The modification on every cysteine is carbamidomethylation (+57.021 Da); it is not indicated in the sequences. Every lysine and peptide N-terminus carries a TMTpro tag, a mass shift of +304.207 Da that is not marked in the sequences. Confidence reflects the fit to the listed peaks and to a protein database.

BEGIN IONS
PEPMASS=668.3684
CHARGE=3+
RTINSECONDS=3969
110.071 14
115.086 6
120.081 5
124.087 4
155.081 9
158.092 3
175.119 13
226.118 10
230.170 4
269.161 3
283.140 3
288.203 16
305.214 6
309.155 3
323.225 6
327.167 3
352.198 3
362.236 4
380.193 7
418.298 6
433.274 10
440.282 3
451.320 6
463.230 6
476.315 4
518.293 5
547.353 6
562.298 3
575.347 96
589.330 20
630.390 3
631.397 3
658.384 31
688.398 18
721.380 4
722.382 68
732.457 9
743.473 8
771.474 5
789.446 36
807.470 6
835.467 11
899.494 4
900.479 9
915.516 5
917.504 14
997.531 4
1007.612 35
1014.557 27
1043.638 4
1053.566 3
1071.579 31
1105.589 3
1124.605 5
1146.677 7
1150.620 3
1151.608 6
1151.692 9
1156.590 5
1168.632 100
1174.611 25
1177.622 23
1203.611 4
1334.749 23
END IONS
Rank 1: GAAAM(ox)IPGPQTVATEIR
Reliability: very high, 99%
Modifications: oxidation on M5 | Chemical formula: C80[13C]7H148N22[15N]2O27S | Precursor error: -0.4 ppm | Matched intensity: 70% | Bond coverage: 14 of 16 | Protein: Band 4.1-like protein 1 (Epb41l1, Q9WTP0) | Position in protein: 763-779 | Protein's organism: Rattus norvegicus
Fragment annotation: 175.119 y(1) | 288.203 y(2) | 518.293 y(4) | 589.330 y(5) | 688.398 y(6) | 789.446 y(7) | 917.504 y(8) | 1014.557 y(9) | 1071.579 y(10) | 1168.632 y(11) | 362.236 b(1) | 433.274 b(2) | 575.347 b(4) | 722.382 b(5) | 835.467 b(6) | 158.092 y(1)-NH3 | 899.494 y(8)-H2O | 900.479 y(8)-NH3 | 997.531 y(9)-NH3 | 1053.566 y(10)-H2O | 1150.620 y(11)-H2O | 1151.608 y(11)-NH3 | 658.384 b(5)-CH4SO | 476.315 a(3) | 547.353 a(4) | 807.470 a(6) | 155.081 int(PG) | 226.118 int(PQ) | 283.140 int(GPQ) | 309.155 int(PQT-H2O) | 327.167 int(PQT) | 380.193 int(PGPQ) | 305.214 whole tag

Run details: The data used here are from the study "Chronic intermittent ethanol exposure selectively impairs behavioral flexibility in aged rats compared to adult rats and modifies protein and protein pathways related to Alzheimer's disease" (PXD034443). The sample originates from Rattus norvegicus. Digestion enzyme: trypsin. Spectra were acquired on Q Exactive HF.